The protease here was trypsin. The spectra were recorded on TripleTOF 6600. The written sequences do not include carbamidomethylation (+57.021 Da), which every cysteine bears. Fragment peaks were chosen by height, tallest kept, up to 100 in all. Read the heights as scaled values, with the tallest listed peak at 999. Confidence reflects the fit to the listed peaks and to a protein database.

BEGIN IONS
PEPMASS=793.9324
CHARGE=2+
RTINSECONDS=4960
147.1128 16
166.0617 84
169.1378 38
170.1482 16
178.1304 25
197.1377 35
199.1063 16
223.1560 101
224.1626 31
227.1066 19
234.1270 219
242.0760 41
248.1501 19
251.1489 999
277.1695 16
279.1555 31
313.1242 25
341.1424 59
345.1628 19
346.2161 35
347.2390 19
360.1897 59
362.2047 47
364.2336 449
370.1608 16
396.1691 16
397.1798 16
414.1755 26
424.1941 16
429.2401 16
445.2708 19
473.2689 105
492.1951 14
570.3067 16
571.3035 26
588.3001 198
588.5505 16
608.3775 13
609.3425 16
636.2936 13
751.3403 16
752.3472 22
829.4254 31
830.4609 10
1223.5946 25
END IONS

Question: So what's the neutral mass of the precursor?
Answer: 1585.850 Da, which is the difference m/z − 1.00728 multiplied by 2.

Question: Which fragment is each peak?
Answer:
mz,ion
147.1128,y1+
199.1063,int(PE-CO)
223.1560,a2+
224.1626,a2+ iso1
227.1066,int(PE)
251.1489,b2+
341.1424,int(PEN)
346.2161,b3-H2O+
360.1897,int(PVY)
362.2047,y3+
364.2336,b3+
473.2689,int(IPVY)
588.3001,y5+
751.3403,y6+

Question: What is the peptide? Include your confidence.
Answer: LHIPVYLYPENTK, 0.99

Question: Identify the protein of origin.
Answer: Vitellogenin (Vg, B6ZIV7), residues 1107 to 1119.